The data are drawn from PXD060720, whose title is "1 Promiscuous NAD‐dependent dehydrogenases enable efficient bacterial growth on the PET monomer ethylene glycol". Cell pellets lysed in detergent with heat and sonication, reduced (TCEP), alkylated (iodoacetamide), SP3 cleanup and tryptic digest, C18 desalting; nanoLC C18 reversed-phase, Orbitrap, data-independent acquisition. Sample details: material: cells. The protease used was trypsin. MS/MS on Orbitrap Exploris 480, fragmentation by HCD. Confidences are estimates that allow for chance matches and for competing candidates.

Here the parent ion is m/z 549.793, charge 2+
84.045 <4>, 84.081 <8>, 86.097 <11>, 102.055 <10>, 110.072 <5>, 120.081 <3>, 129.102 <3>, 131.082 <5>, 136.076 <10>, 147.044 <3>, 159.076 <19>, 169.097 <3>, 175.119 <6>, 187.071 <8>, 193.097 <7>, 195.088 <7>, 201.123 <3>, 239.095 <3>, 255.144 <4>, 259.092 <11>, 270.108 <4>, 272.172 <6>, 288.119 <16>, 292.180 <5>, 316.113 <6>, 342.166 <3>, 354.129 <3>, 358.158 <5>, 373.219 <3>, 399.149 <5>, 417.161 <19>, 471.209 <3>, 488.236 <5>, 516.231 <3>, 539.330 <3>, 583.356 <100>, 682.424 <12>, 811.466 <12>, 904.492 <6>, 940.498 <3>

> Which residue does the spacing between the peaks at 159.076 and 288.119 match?
Here the gap is 129.043, a match for glutamate (E) with its residue mass of 129.043.

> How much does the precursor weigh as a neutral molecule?
Using (m/z − 1.00728) × 2, the mass is 1097.571 Da.

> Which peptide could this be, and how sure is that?
  TGEEVPITPR, probability 0.99

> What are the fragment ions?
84.045 → immonium E-H2O
86.097 → immonium L/I
102.055 → immonium E
131.082 → a2
159.076 → b2
175.119 → y1
187.071 → int. GE
255.144 → y2-NH3
259.092 → int. EE
270.108 → b3-H2O
272.172 → y2
288.119 → b3
292.180 → y5(2+)
316.113 → int. GEE
358.158 → int. EEV
373.219 → y3
399.149 → b4-H2O
417.161 → b4
488.236 → a5
516.231 → b5
583.356 → y5
682.424 → y6
811.466 → y7

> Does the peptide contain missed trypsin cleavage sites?
No site was missed.

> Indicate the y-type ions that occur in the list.
y1, y2, y3, y5, y6 and y7.